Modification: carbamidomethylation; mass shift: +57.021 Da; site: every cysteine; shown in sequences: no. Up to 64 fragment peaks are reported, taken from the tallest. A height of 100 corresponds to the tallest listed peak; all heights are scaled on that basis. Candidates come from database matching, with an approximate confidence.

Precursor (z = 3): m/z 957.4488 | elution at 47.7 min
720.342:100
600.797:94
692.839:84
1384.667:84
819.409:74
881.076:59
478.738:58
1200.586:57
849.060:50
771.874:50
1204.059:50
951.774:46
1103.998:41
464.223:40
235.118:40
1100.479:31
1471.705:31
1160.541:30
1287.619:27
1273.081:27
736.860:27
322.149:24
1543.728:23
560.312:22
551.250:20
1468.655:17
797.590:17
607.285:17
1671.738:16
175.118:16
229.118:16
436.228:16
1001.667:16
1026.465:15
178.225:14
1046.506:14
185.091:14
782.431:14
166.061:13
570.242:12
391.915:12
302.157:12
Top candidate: AASPHSLCEFIDASPSPFHVCATAAAR
How sure: near certain
Modified residues: only the fixed ones
Mass error: -1.0 ppm
Bond coverage: 16 of 26
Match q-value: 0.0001
Protein: Probable M18 family aminopeptidase 2 (apeB, I7FLC6)
Location: 2-28
Organism: Mycolicibacterium smegmatis
Fragment matches: {"175.118": "y1", "560.312": "y6", "720.342": "y7", "819.409": "y8", "478.738": "y9++", "1200.586": "y11", "600.797": "y11++", "1287.619": "y12", "1384.667": "y13", "692.839": "y13++", "1471.705": "y14", "771.874": "y15++", "1103.998": "y20++", "1160.541": "y21++", "1204.059": "y22++", "881.076": "y24+++", "464.223": "b5", "551.250": "b6", "1100.479": "b10", "607.285": "b11++", "1026.465": "b19++", "1468.655": "b14-H2O", "436.228": "a5", "951.774": "p-NH3+++", "185.091": "internal SP", "229.118": "internal ID", "235.118": "internal PH", "322.149": "internal SPH"}

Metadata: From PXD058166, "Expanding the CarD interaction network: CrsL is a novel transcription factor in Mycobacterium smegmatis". The sample derives from Mycolicibacterium smegmatis. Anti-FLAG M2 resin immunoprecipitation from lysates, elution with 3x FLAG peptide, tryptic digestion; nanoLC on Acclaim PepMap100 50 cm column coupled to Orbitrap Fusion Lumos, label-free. Sample conditions: material: cells; genotype: ApeB-FLAG; treatment: anhydrotetracycline induction; dose: 10 ng/mL anhydrotetracycline; time: stationary phase (24 h); medium: Middlebrook 7H9 with 0.2% glycerol and 0.05% Tween 80; extract: anti-FLAG immunoprecipitation eluate. Digestion was done with trypsin. Recorded with HCD fragmentation (instrument: Orbitrap Fusion Lumos).